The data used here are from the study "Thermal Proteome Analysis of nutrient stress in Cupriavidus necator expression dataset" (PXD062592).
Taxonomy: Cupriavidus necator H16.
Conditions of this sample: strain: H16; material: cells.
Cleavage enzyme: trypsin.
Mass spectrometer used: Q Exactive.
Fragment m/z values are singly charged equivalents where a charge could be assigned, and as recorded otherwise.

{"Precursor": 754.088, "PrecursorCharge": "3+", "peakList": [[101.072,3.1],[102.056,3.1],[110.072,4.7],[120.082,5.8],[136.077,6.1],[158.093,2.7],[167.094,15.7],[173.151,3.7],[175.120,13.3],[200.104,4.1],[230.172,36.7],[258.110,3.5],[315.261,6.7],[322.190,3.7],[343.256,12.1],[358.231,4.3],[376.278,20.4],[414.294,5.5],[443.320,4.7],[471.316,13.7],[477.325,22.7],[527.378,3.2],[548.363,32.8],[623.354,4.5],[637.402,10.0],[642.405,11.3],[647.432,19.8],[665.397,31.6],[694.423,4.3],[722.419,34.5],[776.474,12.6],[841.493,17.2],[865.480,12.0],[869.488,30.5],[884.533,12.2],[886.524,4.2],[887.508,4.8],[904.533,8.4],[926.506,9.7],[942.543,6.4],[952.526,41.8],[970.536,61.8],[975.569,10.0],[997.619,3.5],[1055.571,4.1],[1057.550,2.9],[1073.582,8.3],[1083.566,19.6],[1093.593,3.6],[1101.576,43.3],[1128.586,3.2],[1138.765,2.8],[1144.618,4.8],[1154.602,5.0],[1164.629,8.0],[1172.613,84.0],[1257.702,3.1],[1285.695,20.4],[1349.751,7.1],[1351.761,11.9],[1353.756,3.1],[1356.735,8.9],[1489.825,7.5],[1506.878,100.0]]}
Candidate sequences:
  (tmt)-AGLH(cam)GFTMALAQEVATK(tmt), probability 0.90
Elemental formula: C95[13C]8H168N24[15N]2O28S
Calculated monoisotopic mass: 2259.2451 Da
Share of listed intensity explained: 70%
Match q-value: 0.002
Source protein: Acetoacetyl-CoA reductase (phaB, P14697)
Location: 158-174
Protein's organism: Cupriavidus necator
Order not fixed by the main ion series: A1-G2
Peak identities: 376.278 -> y1 | 477.325 -> y2 | 548.363 -> y3 | 647.432 -> y4 | 776.474 -> y5 | 904.533 -> y6 | 975.569 -> y7 | 358.231 -> b2 | 471.316 -> b3 | 665.397 -> b4 | 722.419 -> b5 | 869.488 -> b6 | 970.536 -> b7 | 1101.576 -> b8 | 1172.613 -> b9 | 1285.695 -> b10 | 1356.735 -> b11 | 886.524 -> y6-H2O | 887.508 -> y6-NH3 | 952.526 -> b7-H2O | 1083.566 -> b8-H2O | 1154.602 -> b9-H2O | 443.320 -> a3 | 637.402 -> a4 | 694.423 -> a5 | 841.493 -> a6 | 942.543 -> a7 | 1073.582 -> a8 | 1144.618 -> a9 | 1257.702 -> a10 | 200.104 -> internal AQ | 258.110 -> internal QE | 101.072 -> imm. Q | 102.056 -> imm. E | 110.072 -> imm. H | 120.082 -> imm. F | 230.172 -> intact tag